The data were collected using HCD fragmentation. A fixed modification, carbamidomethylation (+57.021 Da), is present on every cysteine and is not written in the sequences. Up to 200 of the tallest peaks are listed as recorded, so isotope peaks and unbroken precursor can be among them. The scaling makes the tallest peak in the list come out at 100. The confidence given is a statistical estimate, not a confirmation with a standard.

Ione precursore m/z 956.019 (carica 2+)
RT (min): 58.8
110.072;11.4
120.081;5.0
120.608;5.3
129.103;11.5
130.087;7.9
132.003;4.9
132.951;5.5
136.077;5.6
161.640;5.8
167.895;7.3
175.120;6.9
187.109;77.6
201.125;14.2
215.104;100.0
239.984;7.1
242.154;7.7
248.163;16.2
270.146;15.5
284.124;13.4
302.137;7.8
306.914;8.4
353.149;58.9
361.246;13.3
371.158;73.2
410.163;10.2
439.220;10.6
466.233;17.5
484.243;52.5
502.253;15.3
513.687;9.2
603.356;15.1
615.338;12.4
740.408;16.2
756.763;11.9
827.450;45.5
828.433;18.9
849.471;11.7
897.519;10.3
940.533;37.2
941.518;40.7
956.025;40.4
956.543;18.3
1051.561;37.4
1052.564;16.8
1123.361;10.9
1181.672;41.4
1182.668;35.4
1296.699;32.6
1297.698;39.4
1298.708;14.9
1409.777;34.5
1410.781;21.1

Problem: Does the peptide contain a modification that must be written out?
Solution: No reportable modification.

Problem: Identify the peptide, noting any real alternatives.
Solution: DVSSILDLQLSHNQLTK
Probability correct: 0.99

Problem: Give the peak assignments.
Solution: 110.072 imm H, 129.103 y1-H2O, 130.087 y1-NH3, 187.109 a2, 201.125 internal SI, 215.104 b2, 242.154 internal LQ, 248.163 y2, 284.124 b3-H2O, 302.137 b3, 361.246 y3, 371.158 b4-H2O, 484.243 b5-H2O, 502.253 b5, 603.356 y5, 615.338 b6, 740.408 y6, 827.450 y7, 940.533 y8, 956.025 prec(2+), 1051.561 y9-NH3, 1052.564 y9-NH3 13C, 1181.672 y10, 1182.668 y10 13C, 1296.699 y11, 1297.698 y11 13C, 1298.708 y11 13C2, 1409.777 y12, 1410.781 y12 13C

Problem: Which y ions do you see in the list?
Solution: y2, y3, y5, y6, y7, y8, y10, y11 and y12.

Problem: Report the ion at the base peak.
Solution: That's b2 at m/z 215.104, in other words the first 2 residues (DV), charge 1+.